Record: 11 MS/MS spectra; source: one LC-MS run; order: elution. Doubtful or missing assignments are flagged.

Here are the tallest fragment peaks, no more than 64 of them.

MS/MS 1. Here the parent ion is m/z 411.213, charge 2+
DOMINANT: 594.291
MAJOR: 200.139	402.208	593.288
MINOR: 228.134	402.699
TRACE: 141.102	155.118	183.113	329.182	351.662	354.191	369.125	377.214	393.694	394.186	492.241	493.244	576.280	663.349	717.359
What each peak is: y3 377.214; y4 492.241; y5 593.288; b2 228.134; b3 329.182; a2 200.139; y5 isotope 594.291
Best hit: NITDTTR selected as M+1 [0.90]
Monoisotopic mass: 819.4086 Da | Cleavages seen: 3 of 6

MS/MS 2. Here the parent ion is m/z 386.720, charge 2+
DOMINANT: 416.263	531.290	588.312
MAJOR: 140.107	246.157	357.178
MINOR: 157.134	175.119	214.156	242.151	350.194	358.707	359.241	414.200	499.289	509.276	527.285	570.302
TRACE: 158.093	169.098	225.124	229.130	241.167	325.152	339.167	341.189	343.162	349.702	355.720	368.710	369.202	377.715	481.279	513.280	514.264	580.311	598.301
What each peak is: y1 175.119; y2 246.157; y3 359.241; y4 416.263; y5 531.290; y6 588.312; b2 242.151; b3 357.178; b4 414.200; b5 527.285; y1-NH3 158.093; y2-NH3 229.130; y5-H2O 513.280; y5-NH3 514.264; y6-H2O 570.302; b2-NH3 225.124; b3-H2O 339.167; b5-H2O 509.276; b6-H2O 580.311; a1 157.134; a2 214.156; a5 499.289; prec-H2O^2+ 377.715; int. GDGI 343.162
Best hit: K(+56.03)GDGIAR [0.50]; else (+56.03)-KGDGIAR [0.40]
These differ only in where the modification sits.

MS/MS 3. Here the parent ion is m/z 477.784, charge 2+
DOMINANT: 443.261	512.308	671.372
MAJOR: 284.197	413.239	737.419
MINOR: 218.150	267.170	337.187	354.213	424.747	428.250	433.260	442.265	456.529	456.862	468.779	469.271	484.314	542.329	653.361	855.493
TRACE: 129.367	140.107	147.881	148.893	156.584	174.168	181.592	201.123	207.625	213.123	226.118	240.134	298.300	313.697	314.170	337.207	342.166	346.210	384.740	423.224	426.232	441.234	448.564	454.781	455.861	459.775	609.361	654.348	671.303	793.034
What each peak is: y2 218.150; y3 346.210; y4 443.261; y5 542.329; y6 671.372; y7 855.493; y7^2+ 428.250; b2 284.197; b3 413.239; b4 512.308; b5 609.361; b6 737.419; b7^2+ 433.260; y2-NH3 201.123; y4-NH3 426.232; y6-H2O 653.361; y6-NH3 654.348; b2-NH3 267.170; b7-NH3^2+ 424.747; a4 484.314; prec-H2O^2+ 468.779; prec-NH3^2+ 469.271; int. PQ 226.118; int. K(+56.03)E 314.170; int. PQK 354.213
Best hit: VK(+56.03)EVPQKA [0.90]
Monoisotopic mass: 953.5546 Da | Cleavages seen: 7 of 7 | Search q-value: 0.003

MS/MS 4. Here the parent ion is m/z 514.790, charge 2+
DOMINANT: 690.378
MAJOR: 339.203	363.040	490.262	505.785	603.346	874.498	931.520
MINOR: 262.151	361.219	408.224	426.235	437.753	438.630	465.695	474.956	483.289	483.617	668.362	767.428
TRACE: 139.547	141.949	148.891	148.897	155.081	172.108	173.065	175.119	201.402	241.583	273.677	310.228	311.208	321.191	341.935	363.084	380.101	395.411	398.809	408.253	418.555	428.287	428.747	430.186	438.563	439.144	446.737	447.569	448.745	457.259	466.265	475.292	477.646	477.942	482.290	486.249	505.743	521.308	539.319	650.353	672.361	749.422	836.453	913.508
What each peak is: y1 175.119; y2 262.151; y3 361.219; y4 490.262; y5 603.346; y6 690.378; y7 874.498; y7^2+ 437.753; y8 931.520; y8^2+ 466.265; b2 155.081; b3 339.203; b4 426.235; b5 539.319; b6 668.362; b7 767.428; y6-H2O 672.361; y7-H2O^2+ 428.747; y8-H2O 913.508; y8-H2O^2+ 457.259; b3-H2O 321.191; b4-H2O 408.224; b5-H2O 521.308; b6-H2O 650.353; b7-H2O 749.422; b8-H2O 836.453; a3 311.208; prec-H2O^2+ 505.785
Best hit: PGK(+56.03)SIEVSR [0.90]
Monoisotopic mass: 1027.5662 Da | Cleavages seen: 8 of 8

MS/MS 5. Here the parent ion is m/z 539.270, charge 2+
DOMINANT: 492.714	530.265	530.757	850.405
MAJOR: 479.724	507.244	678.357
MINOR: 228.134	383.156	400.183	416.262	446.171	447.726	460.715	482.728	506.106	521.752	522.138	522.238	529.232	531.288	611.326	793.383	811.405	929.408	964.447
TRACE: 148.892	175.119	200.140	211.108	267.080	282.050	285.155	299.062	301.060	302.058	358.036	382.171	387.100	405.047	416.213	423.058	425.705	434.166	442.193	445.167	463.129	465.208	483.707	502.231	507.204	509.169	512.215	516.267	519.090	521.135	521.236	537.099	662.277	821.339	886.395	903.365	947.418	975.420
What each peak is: y1 175.119; y3 416.262; y4 531.288; y5 678.357; y6 793.383; y7 850.405; y7^2+ 425.705; y8 964.447; y8^2+ 482.728; b2 228.134; b3 285.155; b4 400.183; b6 662.277; y8-NH3 947.418; b2-NH3 211.108; b4-H2O 382.171; b4-NH3 383.156; b8-NH3 886.395; a2 200.140; prec-H2O^2+ 530.265; prec-NH3^2+ 530.757; int. NGDF 434.166
Best hit: INGDFDGK(+56.03)R [0.85]
Monoisotopic mass: 1076.5251 Da | Cleavages seen: 7 of 8 | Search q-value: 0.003

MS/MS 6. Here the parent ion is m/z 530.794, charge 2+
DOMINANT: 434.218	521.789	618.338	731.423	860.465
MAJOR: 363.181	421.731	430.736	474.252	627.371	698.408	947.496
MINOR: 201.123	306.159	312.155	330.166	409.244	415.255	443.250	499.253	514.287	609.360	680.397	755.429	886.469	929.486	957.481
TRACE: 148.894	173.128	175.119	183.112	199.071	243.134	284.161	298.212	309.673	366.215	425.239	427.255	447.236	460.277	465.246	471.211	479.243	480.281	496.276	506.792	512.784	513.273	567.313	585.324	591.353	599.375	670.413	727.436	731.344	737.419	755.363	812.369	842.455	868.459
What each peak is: y1 175.119; y2 306.159; y3 363.181; y4 434.218; y5 618.338; y5^2+ 309.673; y6 731.423; y6^2+ 366.215; y7 860.465; y7^2+ 430.736; y8 947.496; y8^2+ 474.252; b2 201.123; b3 330.166; b4 443.250; b5 627.371; b6 698.408; b7 755.429; b8 886.469; y7-H2O 842.455; y7-H2O^2+ 421.731; y8-H2O 929.486; y8-H2O^2+ 465.246; b2-H2O 183.112; b3-H2O 312.155; b4-H2O 425.239; b5-H2O 609.360; b6-H2O 680.397; b7-H2O 737.419; b8-H2O 868.459; a2 173.128; a4 415.255; a5 599.375; a6 670.413; a7 727.436; prec-H2O^2+ 521.789; int. EL 243.134; int. LK(+56.03) 298.212; int. ELK(+56.03)-H2O 409.244; int. ELK(+56.03) 427.255; int. SELK(+56.03) 514.287
Best hit: ISELK(+56.03)AGMR [0.90]
Monoisotopic mass: 1059.5747 Da | Cleavages seen: 8 of 8 | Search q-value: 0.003

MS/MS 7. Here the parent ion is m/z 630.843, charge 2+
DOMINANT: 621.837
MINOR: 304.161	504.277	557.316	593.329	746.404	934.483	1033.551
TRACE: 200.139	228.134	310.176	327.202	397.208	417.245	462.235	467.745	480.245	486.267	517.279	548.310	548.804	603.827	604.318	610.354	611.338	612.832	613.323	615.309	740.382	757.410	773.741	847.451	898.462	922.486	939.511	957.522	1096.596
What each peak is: y2 304.161; y3 417.245; y4 504.277; y6 746.404; y7 847.451; y8 934.483; y8^2+ 467.745; y9 1033.551; y9^2+ 517.279; b2 228.134; b3 327.202; b7 757.410; b9 957.522; b10^2+ 557.316; y4-H2O 486.267; y5-H2O 615.309; b3-NH3 310.176; b4-NH3 397.208; b6-H2O 610.354; b6-NH3 611.338; b7-NH3 740.382; b9-H2O 939.511; b10-NH3 1096.596; b10-H2O^2+ 548.310; b10-NH3^2+ 548.804; a2 200.139; prec-H2O^2+ 621.837
Best hit: QVVSTLESIRE [0.99]
Monoisotopic mass: 1259.6721 Da | Cleavages seen: 8 of 10 | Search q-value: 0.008

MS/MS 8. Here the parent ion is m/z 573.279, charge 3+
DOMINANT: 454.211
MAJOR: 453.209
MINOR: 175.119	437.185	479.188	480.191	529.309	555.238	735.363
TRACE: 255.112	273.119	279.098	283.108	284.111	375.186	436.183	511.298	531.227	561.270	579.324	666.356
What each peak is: y1 175.119; y4 579.324; y5 666.356; y12-H2O^2+ 735.363
Best hit: TEFSNK(+56.03)GTMSGK(+56.03)YR [0.35]

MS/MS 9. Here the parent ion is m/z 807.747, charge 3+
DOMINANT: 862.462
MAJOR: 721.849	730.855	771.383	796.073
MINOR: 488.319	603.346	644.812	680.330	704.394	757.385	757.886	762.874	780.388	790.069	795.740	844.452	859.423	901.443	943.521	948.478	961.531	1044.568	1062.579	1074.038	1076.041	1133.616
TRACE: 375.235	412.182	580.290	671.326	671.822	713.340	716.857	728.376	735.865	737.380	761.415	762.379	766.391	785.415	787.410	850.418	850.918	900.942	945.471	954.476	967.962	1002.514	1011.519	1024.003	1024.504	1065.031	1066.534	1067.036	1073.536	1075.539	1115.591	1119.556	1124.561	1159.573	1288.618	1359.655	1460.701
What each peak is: y3 375.235; y4 488.319; y5 603.346; y6 704.394; y8 862.462; y9 961.531; y10 1062.579; y11 1133.616; y14^2+ 737.380; y17^2+ 954.476; y19^2+ 1075.539; b6 785.415; b7 948.478; b9 1159.573; b9^2+ 580.290; b10 1288.618; b10^2+ 644.812; b11 1359.655; b11^2+ 680.330; b12 1460.701; b12^2+ 730.855; b13^2+ 780.388; b15^2+ 859.423; b18^2+ 1024.003; b19^2+ 1073.536; y8-H2O 844.452; y9-H2O 943.521; y10-H2O 1044.568; y14-H2O^2+ 728.376; y17-H2O^2+ 945.471; y18-NH3^2+ 1002.514; y19-H2O^2+ 1066.534; y19-NH3^2+ 1067.036; b11-H2O^2+ 671.326; b11-NH3^2+ 671.822; b12-H2O^2+ 721.849; b13-H2O^2+ 771.383; b15-H2O^2+ 850.418; b16-H2O^2+ 900.942; b19-NH3^2+ 1065.031; int. PNEA 412.182; b15-H2O^2+ isotope 850.918; b16-H2O^2+ isotope 901.443; b18^2+ isotope 1024.504; b19^2+ isotope 1074.038; y19^2+ isotope 1076.041
Best hit: K(+56.03)SEIDRYPNEATVGTTDIVTR [0.45]; else (+56.03)-KSEIDRYPNEATVGTTDIVTR [0.35]
These differ only in where the modification sits.

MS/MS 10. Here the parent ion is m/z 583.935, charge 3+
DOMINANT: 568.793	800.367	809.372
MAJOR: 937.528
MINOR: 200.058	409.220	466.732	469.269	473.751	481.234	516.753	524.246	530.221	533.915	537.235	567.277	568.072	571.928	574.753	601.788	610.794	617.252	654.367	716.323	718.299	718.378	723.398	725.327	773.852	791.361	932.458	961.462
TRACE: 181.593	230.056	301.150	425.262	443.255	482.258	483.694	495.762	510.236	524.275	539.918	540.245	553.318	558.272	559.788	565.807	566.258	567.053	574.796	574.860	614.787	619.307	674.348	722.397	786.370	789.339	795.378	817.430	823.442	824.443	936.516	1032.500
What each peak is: y3 301.150; y5 530.221; y6 617.252; y7 718.299; y8 789.339; b6 619.307; b7 718.378; b10 961.462; b11 1032.500
Best hit: FATAEVVN(+0.98)GAATSDNPAN [0.85]
Monoisotopic mass: 1748.7853 Da | Cleavages seen: 7 of 17

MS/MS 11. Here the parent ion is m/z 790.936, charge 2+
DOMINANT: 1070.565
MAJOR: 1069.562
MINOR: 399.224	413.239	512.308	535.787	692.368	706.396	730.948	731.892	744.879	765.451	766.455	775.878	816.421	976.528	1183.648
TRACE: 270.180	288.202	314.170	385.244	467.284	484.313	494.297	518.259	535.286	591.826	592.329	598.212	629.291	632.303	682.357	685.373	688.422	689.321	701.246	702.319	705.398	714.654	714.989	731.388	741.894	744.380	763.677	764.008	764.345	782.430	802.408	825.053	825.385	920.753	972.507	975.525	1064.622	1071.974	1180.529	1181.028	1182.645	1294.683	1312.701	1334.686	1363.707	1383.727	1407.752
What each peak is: y2 288.202; y4 518.259; y6 816.421; y8 972.507; y9 1069.562; y9^2+ 535.286; y10 1182.645; y10^2+ 591.826; b3 270.180; b4 399.224; b5 512.308; b8 765.451; b5-H2O 494.297; a5 484.313; int. AEL 314.170; int. VAEL 413.239
Best hit: VVAELPGVNK(+56.03)DDLR [0.90]
Monoisotopic mass: 1579.8570 Da | Cleavages seen: 7 of 13 | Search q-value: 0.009

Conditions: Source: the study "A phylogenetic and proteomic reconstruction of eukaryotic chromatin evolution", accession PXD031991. The sample: organism: Acanthamoeba castellanii; extract: acid-extracted histones. Enzyme used for proteolysis: trypsin. The mass spectrometer used was Orbitrap Fusion Lumos, with CID as the fragmentation method.